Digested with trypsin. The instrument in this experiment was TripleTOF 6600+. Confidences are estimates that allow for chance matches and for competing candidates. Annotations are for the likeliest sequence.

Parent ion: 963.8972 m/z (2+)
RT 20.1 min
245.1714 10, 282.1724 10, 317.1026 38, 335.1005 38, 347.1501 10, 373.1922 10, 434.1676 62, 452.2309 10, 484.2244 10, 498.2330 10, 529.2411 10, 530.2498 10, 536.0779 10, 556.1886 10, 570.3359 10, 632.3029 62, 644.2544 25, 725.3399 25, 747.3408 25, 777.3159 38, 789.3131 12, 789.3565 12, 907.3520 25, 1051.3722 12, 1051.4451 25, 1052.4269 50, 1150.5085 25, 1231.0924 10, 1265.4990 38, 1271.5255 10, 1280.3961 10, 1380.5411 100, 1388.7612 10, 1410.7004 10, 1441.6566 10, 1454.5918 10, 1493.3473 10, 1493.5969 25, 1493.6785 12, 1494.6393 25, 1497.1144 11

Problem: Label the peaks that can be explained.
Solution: b3 (335.1005); b4 (434.1676); b5-18 (529.2411); y5 (632.3029); y6 (747.3408); b7 (777.3159); y7 (907.3520); y10 (1150.5085); y11 (1265.4990); y12 (1380.5411); y13 (1493.5969)

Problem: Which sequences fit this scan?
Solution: SSC[Carbamidomethyl]VLDDVSGC[Carbamidomethyl]DPDC[Carbamidomethyl]LK
Confidence: 99%

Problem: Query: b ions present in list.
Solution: b3, b4 and b7.

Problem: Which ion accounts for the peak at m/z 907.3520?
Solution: The signal at m/z 907.3520 corresponds to y7, namely the last 7 residues (CDPDCLK), charge 1+.

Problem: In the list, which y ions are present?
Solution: y5, y6, y7, y10, y11, y12 and y13.

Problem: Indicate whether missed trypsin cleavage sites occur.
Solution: None.